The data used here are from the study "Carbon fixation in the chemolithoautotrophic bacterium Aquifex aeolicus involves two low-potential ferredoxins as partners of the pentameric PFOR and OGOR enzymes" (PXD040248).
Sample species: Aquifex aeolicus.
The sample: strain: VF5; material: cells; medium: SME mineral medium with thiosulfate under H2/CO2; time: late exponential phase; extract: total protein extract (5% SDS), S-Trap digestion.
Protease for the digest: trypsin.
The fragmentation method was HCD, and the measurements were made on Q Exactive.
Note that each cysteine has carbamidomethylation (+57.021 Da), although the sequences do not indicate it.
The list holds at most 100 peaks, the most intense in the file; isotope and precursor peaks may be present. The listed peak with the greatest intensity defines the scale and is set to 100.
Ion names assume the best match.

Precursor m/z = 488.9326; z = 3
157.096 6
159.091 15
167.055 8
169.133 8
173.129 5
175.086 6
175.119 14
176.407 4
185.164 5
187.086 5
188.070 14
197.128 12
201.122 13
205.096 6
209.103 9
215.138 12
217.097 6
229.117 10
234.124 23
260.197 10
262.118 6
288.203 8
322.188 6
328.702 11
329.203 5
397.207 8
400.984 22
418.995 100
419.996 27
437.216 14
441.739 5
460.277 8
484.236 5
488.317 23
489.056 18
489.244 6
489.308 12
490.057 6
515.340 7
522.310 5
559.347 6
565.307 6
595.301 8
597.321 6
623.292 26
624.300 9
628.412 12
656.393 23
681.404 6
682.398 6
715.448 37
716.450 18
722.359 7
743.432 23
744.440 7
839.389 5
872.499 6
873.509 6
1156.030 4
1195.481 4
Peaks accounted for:
159.091,immonium W
209.103,b2+
260.197,y2+
322.188,b3+
328.702,y6++
329.203,y6++ 13C
397.207,int PVEA
437.216,b4+
460.277,y4+
559.347,y5+
595.301,a5+
623.292,b5+
624.300,b5+ 13C
656.393,y6+
722.359,b6+
743.432,y7+
744.440,y7+ 13C
Sequence: HALDWVSPVEALK
Match confidence: firm, 99%
Mods: none; Matched intensity: 27%; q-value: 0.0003; From protein: Hydrogenase large subunit (mbhL1, O66895); Neutral mass: 1463.776 Da; Cleavage: one end was not made by the enzyme; Order not shown by the fragments: H1-A2, E10-A11, L12-K13